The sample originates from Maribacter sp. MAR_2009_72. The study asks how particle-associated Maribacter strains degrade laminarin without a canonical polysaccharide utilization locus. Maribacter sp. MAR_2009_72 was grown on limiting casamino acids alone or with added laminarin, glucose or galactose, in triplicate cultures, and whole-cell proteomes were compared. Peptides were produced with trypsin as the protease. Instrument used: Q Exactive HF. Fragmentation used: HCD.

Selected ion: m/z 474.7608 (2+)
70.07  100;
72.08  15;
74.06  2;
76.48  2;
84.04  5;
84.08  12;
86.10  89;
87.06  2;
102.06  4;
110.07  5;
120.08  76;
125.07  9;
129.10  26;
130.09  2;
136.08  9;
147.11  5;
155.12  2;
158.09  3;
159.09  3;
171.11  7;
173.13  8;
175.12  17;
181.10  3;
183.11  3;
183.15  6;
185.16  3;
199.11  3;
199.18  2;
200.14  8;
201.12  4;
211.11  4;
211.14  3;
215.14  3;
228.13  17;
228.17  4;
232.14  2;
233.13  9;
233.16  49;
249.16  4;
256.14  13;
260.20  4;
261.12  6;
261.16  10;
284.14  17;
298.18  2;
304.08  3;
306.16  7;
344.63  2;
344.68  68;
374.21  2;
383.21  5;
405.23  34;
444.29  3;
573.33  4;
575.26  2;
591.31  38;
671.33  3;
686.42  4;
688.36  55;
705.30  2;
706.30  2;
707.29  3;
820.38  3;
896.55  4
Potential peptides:
1) FLPWVMR [99%]
Formula: C47H69N11O8S | Calculated mass: 947.5051 Da | Intensity explained: 74% | Cleavages seen: 5 of 6 | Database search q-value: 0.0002
Explained peaks:
P immonium 70.07
V immonium 72.08
L/I immonium 86.10
F immonium 120.08
y1-NH3 158.09
W immonium 159.09
y1 175.12
internal LP-CO 183.15
internal LP 211.14
a2 233.16
internal PW-CO 256.14
b2 261.16
internal PW 284.14
y2 306.16
y5 2+ 344.68
internal PWV 383.21
y3 405.23
y4 591.31
y5-NH3 671.33
y5 688.36